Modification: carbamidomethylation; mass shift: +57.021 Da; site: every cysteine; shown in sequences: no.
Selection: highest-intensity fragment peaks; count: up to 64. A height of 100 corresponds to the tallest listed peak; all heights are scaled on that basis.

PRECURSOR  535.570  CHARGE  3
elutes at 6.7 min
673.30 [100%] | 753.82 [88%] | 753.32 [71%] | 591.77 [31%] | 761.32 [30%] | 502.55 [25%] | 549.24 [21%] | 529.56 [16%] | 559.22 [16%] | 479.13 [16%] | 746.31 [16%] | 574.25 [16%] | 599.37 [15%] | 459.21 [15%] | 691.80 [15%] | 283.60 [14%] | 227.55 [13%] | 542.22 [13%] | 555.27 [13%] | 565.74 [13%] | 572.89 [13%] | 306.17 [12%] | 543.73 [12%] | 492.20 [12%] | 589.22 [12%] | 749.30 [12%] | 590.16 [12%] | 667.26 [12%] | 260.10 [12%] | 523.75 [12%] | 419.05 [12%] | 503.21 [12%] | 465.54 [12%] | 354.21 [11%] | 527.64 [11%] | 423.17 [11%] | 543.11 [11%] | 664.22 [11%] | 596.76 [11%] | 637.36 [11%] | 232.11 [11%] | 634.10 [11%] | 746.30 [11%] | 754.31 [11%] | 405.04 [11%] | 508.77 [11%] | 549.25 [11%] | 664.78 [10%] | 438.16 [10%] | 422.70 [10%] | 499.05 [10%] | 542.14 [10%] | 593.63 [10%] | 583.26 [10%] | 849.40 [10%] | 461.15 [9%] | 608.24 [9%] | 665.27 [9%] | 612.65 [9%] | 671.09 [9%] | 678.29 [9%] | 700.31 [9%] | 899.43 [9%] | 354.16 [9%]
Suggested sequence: VCYHQRPDENMR
Match confidence: confident, 99%
Runners-up: none
PTMs: only the fixed ones
Elemental formula: C65H101N23O21S2
Explained intensity: 46%
Backbone bonds with an ion: 6 of 11
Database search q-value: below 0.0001
Peptide ends: one end was not made by the enzyme
Residues the ladder does not order: H4-Q5, P7-D8, E9-R12
Annotated peaks: a2 (232.11); b2 (260.10); b6++ (422.70); b3 (423.17); y7++ (459.21); y11+++ (502.55); precursor-H2O+++ (529.56); b4-H2O (542.22); y4 (549.24); y9-NH3++ (583.26); y9++ (591.77); y10-NH3++ (664.78); y10++ (673.30); y11++ (753.32); y11++ isotope (753.82); y6 (761.32)

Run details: The enzyme used for digestion was trypsin. MS/MS acquired on timsTOF Pro.